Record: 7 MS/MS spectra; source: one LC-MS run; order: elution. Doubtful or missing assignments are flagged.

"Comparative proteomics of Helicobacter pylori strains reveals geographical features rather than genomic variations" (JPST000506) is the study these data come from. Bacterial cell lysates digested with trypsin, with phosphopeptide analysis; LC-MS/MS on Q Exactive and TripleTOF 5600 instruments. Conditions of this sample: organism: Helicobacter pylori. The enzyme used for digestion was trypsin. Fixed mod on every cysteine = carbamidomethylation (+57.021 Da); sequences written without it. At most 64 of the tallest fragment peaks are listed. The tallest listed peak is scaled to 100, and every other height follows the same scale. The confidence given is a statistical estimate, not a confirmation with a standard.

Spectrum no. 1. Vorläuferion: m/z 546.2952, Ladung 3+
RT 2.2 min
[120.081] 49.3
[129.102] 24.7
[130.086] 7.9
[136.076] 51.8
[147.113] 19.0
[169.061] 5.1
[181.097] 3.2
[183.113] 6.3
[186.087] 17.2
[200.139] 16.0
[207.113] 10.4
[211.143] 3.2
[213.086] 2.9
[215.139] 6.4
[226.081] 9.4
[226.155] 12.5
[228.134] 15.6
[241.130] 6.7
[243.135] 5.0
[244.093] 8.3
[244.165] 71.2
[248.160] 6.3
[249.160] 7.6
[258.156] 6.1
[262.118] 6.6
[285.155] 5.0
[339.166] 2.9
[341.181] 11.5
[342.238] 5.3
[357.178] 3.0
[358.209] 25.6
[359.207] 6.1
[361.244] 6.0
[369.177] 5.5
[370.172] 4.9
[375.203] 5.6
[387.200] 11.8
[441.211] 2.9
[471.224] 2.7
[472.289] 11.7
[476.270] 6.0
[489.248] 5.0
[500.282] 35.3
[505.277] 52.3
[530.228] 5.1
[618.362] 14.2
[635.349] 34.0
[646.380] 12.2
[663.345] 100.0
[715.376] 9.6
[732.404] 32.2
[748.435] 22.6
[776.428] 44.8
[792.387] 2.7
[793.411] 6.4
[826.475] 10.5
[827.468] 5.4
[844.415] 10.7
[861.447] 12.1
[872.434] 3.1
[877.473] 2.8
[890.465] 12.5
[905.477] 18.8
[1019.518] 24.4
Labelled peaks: y(1) 147.11 | y(2) 244.17 | y(3) 358.21 | y(4) 505.28 | y(5) 618.36 | y(6) 732.40 | y(7) 861.45 | b(2) 258.16 | b(3) 387.20 | b(4) 500.28 | b(5) 663.35 | b(6) 776.43 | b(7) 905.48 | b(8) 1019.52 | y(1)-18 129.10 | y(1)-17 130.09 | y(2)-18 226.16 | y(3)-17 341.18 | y(6)-17 715.38 | y(7)-17 844.42 | b(2)-17 241.13 | b(3)-17 370.17 | a(3) 359.21 | a(4) 472.29 | a(5) 635.35 | a(6) 748.44 | a(7) 877.47 | internal NI-28 200.14 | internal EL-28 215.14 | internal EN-18 226.08 | internal NI 228.13 | internal EL 243.14 | internal EN 244.09 | internal FN 262.12 | internal LEN-18 339.17 | internal LEN 357.18 | internal NIF 375.20 | internal NIFN 489.25 | imm. F 120.08 | imm. Y 136.08
Likeliest peptide: TRELYLENIFNPK (prob. 0.99)

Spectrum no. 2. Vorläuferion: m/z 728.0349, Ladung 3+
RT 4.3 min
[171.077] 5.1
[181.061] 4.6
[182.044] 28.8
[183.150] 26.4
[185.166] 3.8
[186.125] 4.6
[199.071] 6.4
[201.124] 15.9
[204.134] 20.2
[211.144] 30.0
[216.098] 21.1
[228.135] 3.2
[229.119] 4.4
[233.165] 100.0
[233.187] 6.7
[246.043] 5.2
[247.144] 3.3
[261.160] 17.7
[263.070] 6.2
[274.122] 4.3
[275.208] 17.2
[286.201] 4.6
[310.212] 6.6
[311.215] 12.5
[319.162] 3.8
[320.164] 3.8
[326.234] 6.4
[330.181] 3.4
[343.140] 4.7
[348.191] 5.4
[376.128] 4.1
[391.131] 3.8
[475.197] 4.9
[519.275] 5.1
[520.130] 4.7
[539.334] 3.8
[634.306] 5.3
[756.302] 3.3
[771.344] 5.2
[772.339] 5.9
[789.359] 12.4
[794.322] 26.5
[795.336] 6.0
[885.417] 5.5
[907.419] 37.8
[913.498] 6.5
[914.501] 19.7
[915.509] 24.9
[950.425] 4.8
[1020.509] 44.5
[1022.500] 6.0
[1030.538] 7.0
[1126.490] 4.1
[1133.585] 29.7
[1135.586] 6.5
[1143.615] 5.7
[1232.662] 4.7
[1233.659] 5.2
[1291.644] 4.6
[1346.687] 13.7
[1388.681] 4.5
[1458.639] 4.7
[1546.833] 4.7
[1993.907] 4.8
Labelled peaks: y(2) 275.21 | y(4) 519.28 | y(5) 634.31 | y(6) 794.32 | y(7) 907.42 | y(8) 1020.51 | y(9) 1133.59 | y(10) 1232.66 | y(11) 1346.69 | y(13) 1546.83 | b(2) 261.16 | b(3) 348.19 | b(8) 950.43 | b(3)-18 330.18 | a(2) 233.17 | internal IS 201.12 | internal SQ 216.10 | internal LN 228.14 | internal LC 274.12 | internal SQC 376.13 | internal CSLN 475.20 | y(10)+i 1233.66
Likeliest peptide: FISQCSLNVILLCDEDKK (prob. 0.99)

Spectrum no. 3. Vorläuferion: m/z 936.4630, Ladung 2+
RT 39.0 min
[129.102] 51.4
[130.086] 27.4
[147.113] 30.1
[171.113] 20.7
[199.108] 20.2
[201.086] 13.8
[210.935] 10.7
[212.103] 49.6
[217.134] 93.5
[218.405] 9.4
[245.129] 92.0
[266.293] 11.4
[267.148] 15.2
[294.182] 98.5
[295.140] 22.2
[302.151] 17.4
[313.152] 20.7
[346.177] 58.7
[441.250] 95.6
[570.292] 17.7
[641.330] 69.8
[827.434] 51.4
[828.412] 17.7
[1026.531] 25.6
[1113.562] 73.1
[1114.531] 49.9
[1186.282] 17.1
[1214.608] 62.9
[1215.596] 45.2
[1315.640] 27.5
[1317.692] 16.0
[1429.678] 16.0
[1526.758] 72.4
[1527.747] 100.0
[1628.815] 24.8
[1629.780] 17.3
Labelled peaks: y(1) 147.11 | y(2) 294.18 | y(3) 441.25 | y(4) 570.29 | y(5) 641.33 | y(7) 827.43 | y(9) 1026.53 | y(10) 1113.56 | y(11) 1214.61 | y(12) 1315.64 | y(14) 1526.76 | b(2) 245.13 | b(3) 346.18 | y(1)-18 129.10 | y(1)-17 130.09 | b(11)-18 1114.53 | a(2) 217.13 | internal VA 171.11 | internal PT 199.11 | internal AE 201.09 | internal PN 212.10 | internal TPN-18 295.14 | internal TPN 313.15
Likeliest peptide: FPTPNTTSAQSVAEFFK (prob. 0.99)

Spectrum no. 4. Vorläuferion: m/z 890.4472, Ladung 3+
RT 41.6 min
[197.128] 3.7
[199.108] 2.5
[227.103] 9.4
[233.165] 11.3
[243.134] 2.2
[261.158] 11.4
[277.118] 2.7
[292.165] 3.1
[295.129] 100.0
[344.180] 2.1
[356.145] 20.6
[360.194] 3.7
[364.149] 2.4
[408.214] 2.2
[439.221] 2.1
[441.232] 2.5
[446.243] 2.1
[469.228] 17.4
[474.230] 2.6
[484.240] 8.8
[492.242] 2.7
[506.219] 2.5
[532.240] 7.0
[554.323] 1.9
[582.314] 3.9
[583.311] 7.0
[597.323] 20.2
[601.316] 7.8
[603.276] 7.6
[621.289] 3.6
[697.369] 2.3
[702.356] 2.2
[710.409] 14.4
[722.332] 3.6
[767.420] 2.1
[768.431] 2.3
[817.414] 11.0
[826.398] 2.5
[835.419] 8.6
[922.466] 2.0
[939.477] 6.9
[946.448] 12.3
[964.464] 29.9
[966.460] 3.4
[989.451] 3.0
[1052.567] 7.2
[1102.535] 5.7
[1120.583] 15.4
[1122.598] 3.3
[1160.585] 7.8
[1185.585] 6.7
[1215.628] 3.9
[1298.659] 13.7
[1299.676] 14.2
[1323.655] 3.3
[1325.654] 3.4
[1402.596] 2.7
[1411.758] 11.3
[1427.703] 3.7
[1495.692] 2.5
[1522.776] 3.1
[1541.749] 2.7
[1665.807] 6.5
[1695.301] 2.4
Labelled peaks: y(2) 295.13 | y(3) 408.21 | b(3) 364.15 | b(4) 492.24 | b(5) 621.29 | b(6) 722.33 | b(7) 835.42 | b(8) 964.46 | b(10) 1160.59 | b(11) 1323.66 | b(13) 1495.69 | b(15) 1665.81 | y(2)-18 277.12 | b(4)-18 474.23 | b(5)-18 603.28 | b(7)-18 817.41 | b(8)-18 946.45 | internal PV 197.13 | internal EP-28 199.11 | internal EP 227.10 | internal IF-28 233.17 | internal LE 243.13 | internal IF 261.16 | internal YK 292.17 | internal ETL 344.18 | internal PEE 356.15 | internal PVY 360.19 | internal TLEP 441.23 | internal PEEI 469.23 | internal KPEE 484.24 | internal PVYGD 532.24 | internal PEEII 582.31
Likeliest peptide: EAYKETLEPVYGDGIKPEEIIFE (prob. 0.99)

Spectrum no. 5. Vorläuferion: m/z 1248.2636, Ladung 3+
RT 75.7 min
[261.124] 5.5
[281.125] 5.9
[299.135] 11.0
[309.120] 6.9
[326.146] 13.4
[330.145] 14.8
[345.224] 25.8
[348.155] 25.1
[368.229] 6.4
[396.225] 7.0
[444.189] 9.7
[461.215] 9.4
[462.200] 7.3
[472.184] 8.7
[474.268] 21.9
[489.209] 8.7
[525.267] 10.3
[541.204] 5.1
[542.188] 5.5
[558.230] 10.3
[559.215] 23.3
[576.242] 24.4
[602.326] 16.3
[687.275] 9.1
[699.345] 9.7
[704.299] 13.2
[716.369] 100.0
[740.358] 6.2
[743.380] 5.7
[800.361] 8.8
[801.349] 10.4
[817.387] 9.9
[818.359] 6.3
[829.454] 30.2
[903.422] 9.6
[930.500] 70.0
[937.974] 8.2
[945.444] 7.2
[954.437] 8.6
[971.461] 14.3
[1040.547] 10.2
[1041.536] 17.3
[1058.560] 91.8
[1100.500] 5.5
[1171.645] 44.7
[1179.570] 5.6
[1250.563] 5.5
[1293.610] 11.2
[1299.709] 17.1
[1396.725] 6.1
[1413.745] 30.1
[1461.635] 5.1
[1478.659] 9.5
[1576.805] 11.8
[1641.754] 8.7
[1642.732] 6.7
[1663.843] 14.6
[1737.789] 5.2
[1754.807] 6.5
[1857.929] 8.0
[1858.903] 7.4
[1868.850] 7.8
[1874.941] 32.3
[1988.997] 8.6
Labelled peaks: y(3) 345.22 | y(4) 474.27 | y(5) 602.33 | y(6) 716.37 | y(7) 829.45 | y(8) 930.50 | y(9) 1058.56 | y(10) 1171.65 | y(11) 1299.71 | y(12) 1413.75 | y(13) 1576.81 | y(14) 1663.84 | y(16) 1874.94 | y(16)^2 937.97 | y(17) 1989.00 | b(3) 326.15 | b(4) 489.21 | b(5) 576.24 | b(7) 801.35 | b(9) 971.46 | b(10) 1100.50 | b(13) 1478.66 | b(15) 1754.81 | b(16) 1868.85 | y(6)-17 699.35 | y(9)-18 1040.55 | y(9)-17 1041.54 | y(12)-17 1396.73 | y(16)-17 1857.93 | b(3)-17 309.12 | b(4)-17 472.18 | b(5)-18 558.23 | b(5)-17 559.22 | b(9)-17 954.44 | b(13)-17 1461.64 | b(15)-17 1737.79 | a(4) 461.22 | internal PY 261.12 | internal PNS-18 281.13 | internal PNS 299.14 | internal PYS-18 330.15 | internal PYS 348.16 | internal PQGI 396.23 | internal NPYS 462.20 | internal PQGIE 525.27 | internal PNSYNQ 704.30
Likeliest peptide: NNPYSPQGIETNYYLNPNSYNQIQTINQELGR (prob. 0.98)

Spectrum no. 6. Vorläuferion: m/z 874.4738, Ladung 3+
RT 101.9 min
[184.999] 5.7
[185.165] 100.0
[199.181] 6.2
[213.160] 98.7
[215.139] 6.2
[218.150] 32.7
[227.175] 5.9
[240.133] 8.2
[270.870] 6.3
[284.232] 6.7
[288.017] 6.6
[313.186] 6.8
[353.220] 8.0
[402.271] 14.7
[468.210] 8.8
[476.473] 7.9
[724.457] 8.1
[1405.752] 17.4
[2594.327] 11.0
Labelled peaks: y(2) 218.15 | y(4) 402.27 | y(13) 1405.75 | b(2) 213.16 | a(2) 185.17 | a(3) 284.23
Likeliest peptide: IVVTGMGMINSLGLNKEDSFLAIAK (prob. 0.60)

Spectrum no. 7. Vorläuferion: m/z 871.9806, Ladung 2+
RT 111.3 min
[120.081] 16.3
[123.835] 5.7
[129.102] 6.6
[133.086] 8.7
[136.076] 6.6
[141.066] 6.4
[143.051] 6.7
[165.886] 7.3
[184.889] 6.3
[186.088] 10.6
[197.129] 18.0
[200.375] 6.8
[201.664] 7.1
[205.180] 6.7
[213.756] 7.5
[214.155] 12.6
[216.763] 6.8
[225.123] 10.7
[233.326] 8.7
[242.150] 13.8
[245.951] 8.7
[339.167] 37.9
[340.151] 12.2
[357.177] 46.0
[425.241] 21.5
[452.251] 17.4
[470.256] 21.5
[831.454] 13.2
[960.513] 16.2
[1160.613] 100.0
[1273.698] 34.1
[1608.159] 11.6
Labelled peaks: y(7) 831.45 | y(10) 1160.61 | y(11) 1273.70 | b(2) 242.15 | b(3) 357.18 | b(4) 470.26 | y(1)-18 129.10 | b(2)-17 225.12 | b(3)-18 339.17 | b(3)-17 340.15 | b(4)-18 452.25 | a(2) 214.16
Likeliest peptide: QLDLISLENLENTLK (prob. 0.90)